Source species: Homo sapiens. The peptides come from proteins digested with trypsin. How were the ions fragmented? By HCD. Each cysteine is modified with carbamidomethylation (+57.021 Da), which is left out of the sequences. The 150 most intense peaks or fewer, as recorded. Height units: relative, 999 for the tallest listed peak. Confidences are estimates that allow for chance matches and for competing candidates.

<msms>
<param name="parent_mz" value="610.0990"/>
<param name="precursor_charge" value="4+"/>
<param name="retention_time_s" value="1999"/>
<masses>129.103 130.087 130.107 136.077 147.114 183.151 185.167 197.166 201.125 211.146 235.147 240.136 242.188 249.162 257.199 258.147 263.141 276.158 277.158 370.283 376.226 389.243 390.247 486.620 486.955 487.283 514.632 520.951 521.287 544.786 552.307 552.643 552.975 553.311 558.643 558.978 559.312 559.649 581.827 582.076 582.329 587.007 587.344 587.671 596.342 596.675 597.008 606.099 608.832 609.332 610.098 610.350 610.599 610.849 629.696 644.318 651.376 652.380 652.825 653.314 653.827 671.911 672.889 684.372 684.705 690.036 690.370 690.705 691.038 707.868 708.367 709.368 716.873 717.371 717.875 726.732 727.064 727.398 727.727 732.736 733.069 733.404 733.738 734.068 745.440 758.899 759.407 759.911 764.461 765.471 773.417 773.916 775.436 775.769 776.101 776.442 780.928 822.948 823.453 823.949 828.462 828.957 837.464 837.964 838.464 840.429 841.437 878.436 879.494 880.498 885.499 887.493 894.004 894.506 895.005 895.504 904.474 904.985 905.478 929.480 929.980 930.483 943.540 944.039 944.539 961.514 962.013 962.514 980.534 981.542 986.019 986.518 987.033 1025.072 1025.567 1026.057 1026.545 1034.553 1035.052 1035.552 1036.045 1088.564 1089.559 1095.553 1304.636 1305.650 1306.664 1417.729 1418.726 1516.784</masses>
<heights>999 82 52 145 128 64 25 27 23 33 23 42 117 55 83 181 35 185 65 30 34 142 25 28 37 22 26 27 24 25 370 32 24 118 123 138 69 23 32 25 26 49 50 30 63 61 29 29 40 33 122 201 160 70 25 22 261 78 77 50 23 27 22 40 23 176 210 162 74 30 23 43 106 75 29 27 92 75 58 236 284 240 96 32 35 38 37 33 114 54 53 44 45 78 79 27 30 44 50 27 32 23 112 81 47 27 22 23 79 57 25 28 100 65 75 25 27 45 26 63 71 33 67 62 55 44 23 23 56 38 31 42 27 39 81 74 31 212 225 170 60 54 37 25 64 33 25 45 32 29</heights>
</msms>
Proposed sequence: IKKPLSYRKPMDTDLVYIEK (prob. 0.99)
Modified residues: none
Molecular formula: C112H185N27O31S
Monoisotopic mass: 2436.3451 Da
Intensity explained: 77%
Organism: Homo sapiens
Neutral mass: 2436.367 Da
Assignments: 147.11 y1 +K, 276.16 y2 +E, 389.24 y3 +I, 552.31 y4 +Y, 651.38 y5 +V, 764.46 y6 +L, 879.49 y7 +D, 980.53 y8 +T, 929.48 y15 2+, 986.02 y16 2+ +L, 1034.55 y17 2+ +P, 690.04 y17 3+, 732.74 y18 3+ +K, 775.44 y19 3+ +K, 581.83 y19 4+, 242.19 b2 +IK, 370.28 b3 +K, 671.91 b11 2+, 486.62 b12 3+ +D, 837.46 b14 2+ +TD, 558.64 b14 3+, 894.00 b15 2+ +L, 596.34 b15 3+, 943.54 b16 2+ +V, 1025.07 b17 2+ +Y, 129.10 y1-H2O, 130.09 y1-NH3, 258.15 y2-H2O, 828.46 b14-H2O 2+, 885.50 b15-NH3 2+, 610.10 precursor 4+, 183.15 PL-CO internal, 201.13 LS internal, 211.15 PL internal, 235.15 VY-CO internal, 249.16 YI-CO internal, 257.20 KK internal, 263.14 VY internal, 277.16 YI internal, 376.23 LVY internal, 745.44 PLSYRK internal, 136.08 imm(Y), 130.11 y1-H2O iso1, 390.25 y3 iso1, 486.96 b12 3+ iso1, 553.31 y4 iso1, 558.98 b14 3+ iso1, 559.31 b14 3+ iso2, 559.65 b14 3+ iso3, 582.08 y19 4+ iso1, 582.33 y19 4+ iso2, 596.68 b15 3+ iso1, 597.01 b15 3+ iso2, 610.35 precursor 4+ iso1, 610.60 precursor 4+ iso2, 610.85 precursor 4+ iso3, 652.38 y5 iso1, 690.37 y17 3+ iso1, 690.71 y17 3+ iso2, 691.04 y17 3+ iso3, 733.07 y18 3+ iso1, 733.40 y18 3+ iso2, 733.74 y18 3+ iso3, 765.47 y6 iso1, 775.77 y19 3+ iso1, 776.10 y19 3+ iso2, 776.44 y19 3+ iso3, 828.96 b14-H2O 2+ iso1, 837.96 b14 2+ iso1, 838.46 b14 2+ iso2, 880.50 y7 iso1, 894.51 b15 2+ iso1, 895.01 b15 2+ iso2, 895.50 b15 2+ iso3, 929.98 y15 2+ iso1, 930.48 y15 2+ iso2, 944.04 b16 2+ iso1, 944.54 b16 2+ iso2, 981.54 y8 iso1, 986.52 y16 2+ iso1, 1025.57 b17 2+ iso1, 1035.05 y17 2+ iso1, 1035.55 y17 2+ iso2, 1036.05 y17 2+ iso3